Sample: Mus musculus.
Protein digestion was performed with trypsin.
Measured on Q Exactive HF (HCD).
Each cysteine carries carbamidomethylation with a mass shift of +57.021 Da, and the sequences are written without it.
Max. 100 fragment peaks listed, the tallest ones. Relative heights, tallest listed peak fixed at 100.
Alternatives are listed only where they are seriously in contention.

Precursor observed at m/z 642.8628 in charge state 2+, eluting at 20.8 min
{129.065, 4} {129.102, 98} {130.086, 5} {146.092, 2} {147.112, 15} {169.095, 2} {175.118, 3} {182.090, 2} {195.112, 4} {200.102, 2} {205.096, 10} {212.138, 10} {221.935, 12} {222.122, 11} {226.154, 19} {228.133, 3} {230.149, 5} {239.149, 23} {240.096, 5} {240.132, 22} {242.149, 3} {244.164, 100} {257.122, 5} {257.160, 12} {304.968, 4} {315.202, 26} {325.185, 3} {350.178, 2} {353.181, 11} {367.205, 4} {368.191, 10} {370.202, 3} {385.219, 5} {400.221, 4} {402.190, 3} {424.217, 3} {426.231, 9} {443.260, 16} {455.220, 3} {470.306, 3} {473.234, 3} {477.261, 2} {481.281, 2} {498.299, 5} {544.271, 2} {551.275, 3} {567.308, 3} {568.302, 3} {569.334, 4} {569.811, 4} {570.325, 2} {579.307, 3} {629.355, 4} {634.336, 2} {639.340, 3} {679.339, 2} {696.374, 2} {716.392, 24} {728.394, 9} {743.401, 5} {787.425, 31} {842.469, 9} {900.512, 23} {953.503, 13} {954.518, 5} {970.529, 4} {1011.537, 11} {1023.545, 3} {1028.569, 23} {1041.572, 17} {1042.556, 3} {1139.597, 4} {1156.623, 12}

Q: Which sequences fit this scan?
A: KQQLASSVQAPK (prob. 99%)

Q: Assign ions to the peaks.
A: 129.102 is y1-H2O+, 130.086 is y1-NH3+, 147.112 is y1+, 169.095 is AP internal, 200.102 is QA internal, 226.154 is y2-H2O+, 228.133 is VQ internal, 239.149 is b2-H2O+, 240.132 is b2-NH3+, 242.149 is QL internal, 244.164 is y2+, 257.122 is QQ internal, 257.160 is b2+, 315.202 is y3+, 367.205 is b3-H2O+, 368.191 is b3-NH3+, 385.219 is b3+, 426.231 is y4-NH3+, 443.260 is y4+, 470.306 is a4+, 498.299 is b4+, 569.334 is b5+, 569.811 is b11++, 629.355 is y6+, 639.340 is b6-NH3+, 716.392 is y7+, 743.401 is b7+, 787.425 is y8+, 842.469 is b8+, 900.512 is y9+, 953.503 is b9-NH3+, 970.529 is b9+, 1011.537 is y10-NH3+, 1023.545 is b10-H2O+, 1028.569 is y10+, 1041.572 is b10+, 1139.597 is y11-NH3+, 1156.623 is y11+